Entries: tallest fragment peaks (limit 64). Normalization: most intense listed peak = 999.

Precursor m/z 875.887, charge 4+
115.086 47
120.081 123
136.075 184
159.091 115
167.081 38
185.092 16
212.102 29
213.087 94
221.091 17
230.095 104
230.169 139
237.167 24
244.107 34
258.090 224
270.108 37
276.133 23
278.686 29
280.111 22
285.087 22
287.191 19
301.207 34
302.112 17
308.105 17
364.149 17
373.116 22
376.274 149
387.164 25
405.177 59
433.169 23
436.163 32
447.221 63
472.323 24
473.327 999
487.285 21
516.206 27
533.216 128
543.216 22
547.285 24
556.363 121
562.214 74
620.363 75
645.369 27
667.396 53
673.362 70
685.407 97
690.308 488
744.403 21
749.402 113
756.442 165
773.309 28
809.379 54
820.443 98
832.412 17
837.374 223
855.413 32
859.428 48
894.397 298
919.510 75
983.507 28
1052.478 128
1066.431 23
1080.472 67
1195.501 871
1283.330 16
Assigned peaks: 376.274 -> y(1), 473.327 -> y(2), 237.167 -> y(2)²⁺, 620.363 -> y(3), 749.402 -> y(4), 820.443 -> y(5), 983.507 -> y(6), 287.191 -> b(1), 447.221 -> b(2), 690.308 -> b(4), 837.374 -> b(5), 894.397 -> b(6), 1080.472 -> b(7), 1195.501 -> b(8), 556.363 -> y(3)-CH4SO, 685.407 -> y(4)-CH4SO, 756.442 -> y(5)-CH4SO, 919.510 -> y(6)-CH4SO, 547.285 -> a(3), 809.379 -> a(5), 1052.478 -> a(7), 185.092 -> int. DP-CO, 213.087 -> int. DP, 221.091 -> int. GY, 230.095 -> int. PC[Carbamidomethyl]-CO, 244.107 -> int. GW, 258.090 -> int. PC[Carbamidomethyl], 270.108 -> int. PDG, 276.133 -> int. FQ, 280.111 -> int. C[Carbamidomethyl]F-CO, 302.112 -> int. WD, 308.105 -> int. C[Carbamidomethyl]F, 364.149 -> int. YAE, 373.116 -> int. DPC[Carbamidomethyl], 433.169 -> int. PDGY, 436.163 -> int. C[Carbamidomethyl]FQ, 533.216 -> int. PC[Carbamidomethyl]FQ, 562.214 -> int. PDGYE, 120.081 -> immonium F, 136.075 -> immonium Y, 159.091 -> immonium W, 230.169 -> intact tag
Best hit: [TMT6plex]-GC[Carbamidomethyl]QDFGWDPC[Carbamidomethyl]FQPDGYEQTYAEM[Oxidation]PK[TMT6plex]
Reliability: 99%
Modifications: a TMT 6/10/11-plex tag on the N-terminus, carbamidomethylation on C2, carbamidomethylation on C10, oxidation on M23 and a TMT 6/10/11-plex tag on K25; Chemical formula: C149[13C]8H220N34[15N]2O49S3; Calculated mass: 3499.5201 Da; Cleavages seen: 13 of 24; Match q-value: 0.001; Source protein: Inosine triphosphate pyrophosphatase (ITPA, Q9BY32); Position in protein: 145-169; Order taken from the database: Q3-D4, P9-T19

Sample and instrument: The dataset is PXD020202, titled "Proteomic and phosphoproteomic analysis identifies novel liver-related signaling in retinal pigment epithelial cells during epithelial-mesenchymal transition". The biological source of the sample is Homo sapiens. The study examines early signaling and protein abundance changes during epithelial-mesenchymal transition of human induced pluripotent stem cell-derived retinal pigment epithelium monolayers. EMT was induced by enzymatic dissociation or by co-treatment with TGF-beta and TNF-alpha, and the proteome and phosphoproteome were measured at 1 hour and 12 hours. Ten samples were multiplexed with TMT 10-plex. Conditions of this sample: strain: hiPSC-derived retinal pigment epithelium (from IMR-90 fibroblast iPSCs); material: cells. Proteolysis was carried out with trypsin. Instrument used: Q Exactive. Multiply charged fragments may be listed at their singly charged m/z, since the data were charge-deconvoluted.